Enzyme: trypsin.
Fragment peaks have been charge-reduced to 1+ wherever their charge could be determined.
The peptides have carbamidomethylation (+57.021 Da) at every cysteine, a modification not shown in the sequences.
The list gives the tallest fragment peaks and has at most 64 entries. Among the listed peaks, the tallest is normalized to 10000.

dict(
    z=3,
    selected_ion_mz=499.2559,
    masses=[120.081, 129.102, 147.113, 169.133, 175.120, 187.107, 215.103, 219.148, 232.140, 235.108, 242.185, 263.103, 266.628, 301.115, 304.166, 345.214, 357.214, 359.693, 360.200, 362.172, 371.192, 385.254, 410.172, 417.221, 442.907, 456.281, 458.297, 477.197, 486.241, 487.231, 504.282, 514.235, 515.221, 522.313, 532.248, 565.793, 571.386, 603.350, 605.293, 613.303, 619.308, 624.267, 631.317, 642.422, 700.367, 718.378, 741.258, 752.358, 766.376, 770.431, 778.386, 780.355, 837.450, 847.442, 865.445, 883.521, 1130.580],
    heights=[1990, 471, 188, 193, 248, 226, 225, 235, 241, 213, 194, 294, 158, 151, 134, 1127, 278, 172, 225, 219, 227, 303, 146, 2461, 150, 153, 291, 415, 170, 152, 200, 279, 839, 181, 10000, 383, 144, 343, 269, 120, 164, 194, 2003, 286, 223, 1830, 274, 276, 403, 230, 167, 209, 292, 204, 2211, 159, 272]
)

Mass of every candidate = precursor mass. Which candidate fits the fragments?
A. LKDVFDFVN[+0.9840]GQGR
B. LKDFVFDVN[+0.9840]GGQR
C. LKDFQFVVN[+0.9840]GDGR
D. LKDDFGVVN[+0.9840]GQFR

A fits best. Ion matches (b and y): 15 for A, 11 for B, 5 for C and 4 for D.

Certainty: 98%
Ions assigned:
  532.25 y5
  417.22 y4
  865.45 b7
  631.32 y6
  120.08 F immonium
  718.38 b6
  515.22 y5-NH3
  477.20 int(DVFD)
  603.35 b5
  263.10 int(FD)
  837.45 a7
  357.21 b3
  175.12 y1
  232.14 y2
  187.11 int(DV-CO)
  360.20 y3
  215.10 int(DV)
  700.37 b6-H2O
  362.17 int(DVF)
  235.11 int(FD-CO)
  847.44 b7-H2O
  242.19 b2
  359.69 b6^2+
  778.39 y7
  266.63 y5^2+
  456.28 b4
  301.12 int(N[+0.9840]GQ)
  410.17 int(FDF)